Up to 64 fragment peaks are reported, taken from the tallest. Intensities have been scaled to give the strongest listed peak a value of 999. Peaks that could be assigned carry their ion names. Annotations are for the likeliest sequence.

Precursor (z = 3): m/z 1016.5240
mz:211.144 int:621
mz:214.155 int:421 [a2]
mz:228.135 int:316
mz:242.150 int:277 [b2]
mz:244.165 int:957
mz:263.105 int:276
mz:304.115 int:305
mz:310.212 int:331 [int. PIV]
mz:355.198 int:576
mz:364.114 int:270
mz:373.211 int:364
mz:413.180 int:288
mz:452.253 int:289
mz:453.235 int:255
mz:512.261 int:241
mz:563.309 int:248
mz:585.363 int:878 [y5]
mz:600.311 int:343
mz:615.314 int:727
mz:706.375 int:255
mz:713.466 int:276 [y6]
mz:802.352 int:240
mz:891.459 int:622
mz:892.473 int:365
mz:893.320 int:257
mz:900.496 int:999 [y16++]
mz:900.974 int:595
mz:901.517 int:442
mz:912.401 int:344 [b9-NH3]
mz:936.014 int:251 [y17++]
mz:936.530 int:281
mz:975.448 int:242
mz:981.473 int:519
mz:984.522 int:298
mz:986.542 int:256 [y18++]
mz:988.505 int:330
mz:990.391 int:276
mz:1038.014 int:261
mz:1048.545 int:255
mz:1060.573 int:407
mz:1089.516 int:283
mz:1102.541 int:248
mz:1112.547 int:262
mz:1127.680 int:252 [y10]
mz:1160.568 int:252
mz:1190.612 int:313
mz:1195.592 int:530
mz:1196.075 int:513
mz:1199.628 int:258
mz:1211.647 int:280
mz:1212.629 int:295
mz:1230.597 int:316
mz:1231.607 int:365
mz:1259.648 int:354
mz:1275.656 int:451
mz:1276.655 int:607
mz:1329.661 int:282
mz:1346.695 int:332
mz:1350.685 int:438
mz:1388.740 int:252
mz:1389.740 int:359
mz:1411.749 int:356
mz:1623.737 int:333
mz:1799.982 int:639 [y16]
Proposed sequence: QIASSNDNVFTAPGFEELESVVKPIVEK 90%
Elemental formula: C136H215N33O46
Mass error: +0.1 ppm
Cleavages seen: 7 of 27
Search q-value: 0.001
Protein match: Uncharacterized protein (PMEA_00007565, A0AAU9WKZ6)
Position in protein: 3641-3668
Neutral mass: 3046.550 Da
Order not fixed by the main ion series: Q1-I2, A3-F10, P13-L18, E19-V22, P24-K28

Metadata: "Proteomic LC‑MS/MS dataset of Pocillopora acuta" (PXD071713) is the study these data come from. The specimen is from Pocillopora acuta. Conditions of this sample: material: whole larvae (pool of 10); time: stage 4 settler. Protease: trypsin. Acquired on Q Exactive HF with HCD.